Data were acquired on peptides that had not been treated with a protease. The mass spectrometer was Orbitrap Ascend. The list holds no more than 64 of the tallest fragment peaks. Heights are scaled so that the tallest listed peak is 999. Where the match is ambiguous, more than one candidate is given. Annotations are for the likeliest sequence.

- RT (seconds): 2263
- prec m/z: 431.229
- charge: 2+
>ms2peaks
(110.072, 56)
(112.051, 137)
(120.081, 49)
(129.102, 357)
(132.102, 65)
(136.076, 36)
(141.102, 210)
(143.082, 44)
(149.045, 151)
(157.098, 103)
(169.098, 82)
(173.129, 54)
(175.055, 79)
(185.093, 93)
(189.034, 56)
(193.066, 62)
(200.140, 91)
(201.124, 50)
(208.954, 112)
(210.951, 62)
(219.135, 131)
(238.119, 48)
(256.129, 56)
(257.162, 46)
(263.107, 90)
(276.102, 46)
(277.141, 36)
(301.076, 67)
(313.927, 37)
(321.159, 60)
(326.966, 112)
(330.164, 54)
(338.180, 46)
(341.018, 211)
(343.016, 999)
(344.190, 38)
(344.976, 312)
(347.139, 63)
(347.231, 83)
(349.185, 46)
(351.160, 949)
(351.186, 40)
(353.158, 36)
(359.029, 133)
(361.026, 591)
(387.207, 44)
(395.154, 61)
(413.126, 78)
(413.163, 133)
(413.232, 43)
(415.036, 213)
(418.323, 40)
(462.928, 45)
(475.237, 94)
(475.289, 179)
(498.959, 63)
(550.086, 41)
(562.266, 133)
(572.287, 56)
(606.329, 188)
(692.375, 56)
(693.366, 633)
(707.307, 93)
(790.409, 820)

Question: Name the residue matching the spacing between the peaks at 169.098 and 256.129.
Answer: Delta = 87.031; match: serine (S) (residue mass 87.032).

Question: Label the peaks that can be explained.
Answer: 132.102 [y1]; 219.135 [y2]; 347.231 [y3]; 475.289 [y5]; 606.329 [y6]; 693.366 [y7]; 790.409 [y8]; 169.098 [b2]; 256.129 [b3]; 201.124 [y2-H2O]; 338.180 [y7-H2O++]; 238.119 [b3-H2O]; 141.102 [a2]; 257.162 [internal GAK]; 276.102 [internal SMG]; 347.139 [internal SMGA]; 572.287 [internal PSMGAK]

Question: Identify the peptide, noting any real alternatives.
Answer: APSMGAKSL
Match probability: 0.99

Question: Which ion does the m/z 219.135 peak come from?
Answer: The signal at m/z 219.135 is annotated y2: the last 2 residues (SL), charge 1+.

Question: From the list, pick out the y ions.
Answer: y1, y2, y3, y5, y6, y7 and y8.

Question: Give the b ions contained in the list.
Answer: b2 and b3.